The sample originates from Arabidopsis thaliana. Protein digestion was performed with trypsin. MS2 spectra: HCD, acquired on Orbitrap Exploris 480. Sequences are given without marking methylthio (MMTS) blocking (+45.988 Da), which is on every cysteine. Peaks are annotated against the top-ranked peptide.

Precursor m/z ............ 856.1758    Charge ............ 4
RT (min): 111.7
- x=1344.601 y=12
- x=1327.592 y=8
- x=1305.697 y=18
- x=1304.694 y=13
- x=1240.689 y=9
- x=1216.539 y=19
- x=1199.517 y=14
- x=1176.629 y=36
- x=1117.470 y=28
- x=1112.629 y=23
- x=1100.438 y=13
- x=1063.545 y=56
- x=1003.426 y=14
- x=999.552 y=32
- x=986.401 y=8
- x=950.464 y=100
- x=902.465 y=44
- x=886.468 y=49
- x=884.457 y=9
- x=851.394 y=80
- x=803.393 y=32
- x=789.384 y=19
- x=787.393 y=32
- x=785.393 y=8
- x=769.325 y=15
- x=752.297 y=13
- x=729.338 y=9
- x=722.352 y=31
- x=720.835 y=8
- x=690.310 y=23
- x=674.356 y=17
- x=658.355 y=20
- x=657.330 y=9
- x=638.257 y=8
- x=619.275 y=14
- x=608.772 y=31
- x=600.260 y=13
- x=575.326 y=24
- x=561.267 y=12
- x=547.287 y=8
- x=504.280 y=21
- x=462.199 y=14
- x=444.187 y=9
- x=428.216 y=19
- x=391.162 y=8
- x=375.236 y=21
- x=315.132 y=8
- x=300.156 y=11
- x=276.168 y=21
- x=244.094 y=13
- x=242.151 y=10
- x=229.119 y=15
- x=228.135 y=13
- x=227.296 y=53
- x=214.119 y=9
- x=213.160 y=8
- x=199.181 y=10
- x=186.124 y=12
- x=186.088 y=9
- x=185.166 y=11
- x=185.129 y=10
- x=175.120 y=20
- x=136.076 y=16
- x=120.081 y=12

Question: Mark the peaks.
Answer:
y1 +R 175.120
y2 +T 276.168
y3 +V 375.236
y4 +E 504.280
y6 +M[Oxidation]A 722.352
y7 +E 851.394
y8 +V 950.464
y9 +I 1063.545
y10 +L 1176.629
y11 +Q 1304.694
b2 +IA 185.129
b3 +D 300.156
b4 +Q 428.216
b6 +FV 674.356
b7 +E 803.393
b8 +V 902.465
y6-CH4SO 658.355
y7-CH4SO 787.393
y8-CH4SO 886.468
y9-CH4SO 999.552
y10-CH4SO 1112.629
y11-CH4SO 1240.689
b6-NH3 657.330
b7-H2O 785.393
b8-H2O 884.457
internal IV-CO 185.166
internal AN 186.088
internal NV-CO 186.124
internal IV 213.160
internal NV 214.119
internal VQ 228.135
internal VE 229.119
internal QL 242.151
internal DQ 244.094
internal ADQ 315.132
internal DQF 391.162
internal TNNN 444.187
internal ADQF 462.199
Imm-F 120.081
Imm-Y 136.076
y11+i 1305.697

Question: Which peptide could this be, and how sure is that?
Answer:
1. IADQFVEVPGGTNNNNYANVQLIVEM[Oxidation]AEVTR: 0.99